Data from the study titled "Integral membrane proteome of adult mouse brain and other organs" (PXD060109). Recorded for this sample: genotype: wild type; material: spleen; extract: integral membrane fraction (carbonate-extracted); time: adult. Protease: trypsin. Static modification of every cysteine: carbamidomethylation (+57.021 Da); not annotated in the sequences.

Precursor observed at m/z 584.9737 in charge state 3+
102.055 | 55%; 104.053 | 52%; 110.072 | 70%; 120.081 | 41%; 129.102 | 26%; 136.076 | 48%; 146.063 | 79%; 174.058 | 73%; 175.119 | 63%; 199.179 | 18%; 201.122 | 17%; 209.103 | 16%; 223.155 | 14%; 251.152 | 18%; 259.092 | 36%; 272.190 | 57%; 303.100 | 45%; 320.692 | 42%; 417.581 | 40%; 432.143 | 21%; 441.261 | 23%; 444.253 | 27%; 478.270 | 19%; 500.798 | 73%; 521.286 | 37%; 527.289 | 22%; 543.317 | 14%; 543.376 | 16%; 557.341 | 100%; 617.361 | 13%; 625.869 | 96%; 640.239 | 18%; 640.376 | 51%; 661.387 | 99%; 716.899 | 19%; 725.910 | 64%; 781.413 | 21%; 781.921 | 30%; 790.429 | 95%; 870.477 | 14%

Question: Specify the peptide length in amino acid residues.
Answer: Residue count: 15.

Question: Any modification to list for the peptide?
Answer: Yes, the peptide is modified: acetylation on the N-terminus.

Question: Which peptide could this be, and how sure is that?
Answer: [Acetyl]-MEEAHLLSAADVLRR [0.99]

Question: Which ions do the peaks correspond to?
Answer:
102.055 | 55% imm(E); 104.053 | 52% imm(M); 110.072 | 70% imm(H); 120.081 | 41% unknown; 129.102 | 26% unknown; 136.076 | 48% unknown; 146.063 | 79% a1+; 174.058 | 73% b1+; 175.119 | 63% y1+; 199.179 | 18% unknown; 201.122 | 17% internal-LS; 209.103 | 16% internal-AH; 223.155 | 14% internal-HL-CO; 251.152 | 18% internal-HL; 259.092 | 36% internal-EE; 272.190 | 57% y4++; 303.100 | 45% b2+; 320.692 | 42% unknown; 417.581 | 40% unknown; 432.143 | 21% b3+; 441.261 | 23% y12+++; 444.253 | 27% y8++; 478.270 | 19% unknown; 500.798 | 73% y9++; 521.286 | 37% unknown; 527.289 | 22% y14+++; 543.317 | 14% unknown; 543.376 | 16% y4+; 557.341 | 100% y10++; 617.361 | 13% y11-NH3++; 625.869 | 96% y11++; 640.239 | 18% b5+; 640.376 | 51% unknown; 661.387 | 99% y12++; 716.899 | 19% y13-H2O++; 725.910 | 64% y13++; 781.413 | 21% unknown; 781.921 | 30% y14-NH3++; 790.429 | 95% y14++; 870.477 | 14% y8-NH3+